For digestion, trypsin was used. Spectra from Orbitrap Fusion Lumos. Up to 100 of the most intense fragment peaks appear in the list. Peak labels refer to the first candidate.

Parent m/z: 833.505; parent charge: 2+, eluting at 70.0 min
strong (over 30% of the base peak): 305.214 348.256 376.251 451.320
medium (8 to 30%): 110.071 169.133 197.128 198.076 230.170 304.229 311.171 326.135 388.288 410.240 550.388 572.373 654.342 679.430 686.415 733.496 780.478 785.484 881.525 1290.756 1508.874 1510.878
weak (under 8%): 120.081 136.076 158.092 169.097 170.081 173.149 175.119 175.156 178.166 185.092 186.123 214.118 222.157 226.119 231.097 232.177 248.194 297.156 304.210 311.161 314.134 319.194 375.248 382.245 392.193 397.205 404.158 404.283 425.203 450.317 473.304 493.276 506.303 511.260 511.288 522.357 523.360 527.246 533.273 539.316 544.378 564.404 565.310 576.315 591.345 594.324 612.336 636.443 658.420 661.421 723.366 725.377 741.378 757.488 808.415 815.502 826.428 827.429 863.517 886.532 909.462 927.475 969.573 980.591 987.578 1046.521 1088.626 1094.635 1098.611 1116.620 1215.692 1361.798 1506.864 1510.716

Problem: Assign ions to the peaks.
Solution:
ion	m/z
b1	376.251
y1	451.320
a1	348.256
cleaved tag	305.214
PVN internal	311.171
b4	686.415
y2	550.388
y5	881.525
PVNV internal	410.240
b5	785.484
y3	679.430
b3	572.373
PV-CO internal	169.133
y4	780.478
y9	1290.756
PV internal	197.128
VN internal	214.118
b2	473.304
b8	1116.620
y6	980.591
a3	544.378
y7	1094.635
a5	757.488
VN-CO internal	186.123
b7	987.578
b6	886.532
PVNVT internal	511.288
y3-H2O	661.421
a4	658.420
b9	1215.692
b8-H2O	1098.611
PVNVTT internal	612.336
b7-H2O	969.573
TE internal	231.097
y5-H2O	863.517
a8	1088.626

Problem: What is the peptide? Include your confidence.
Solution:
  [+304.2071]-APVNVTTEVK[+304.2071]: very high

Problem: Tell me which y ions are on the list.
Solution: y1, y2, y3, y4, y5, y6, y7 and y9.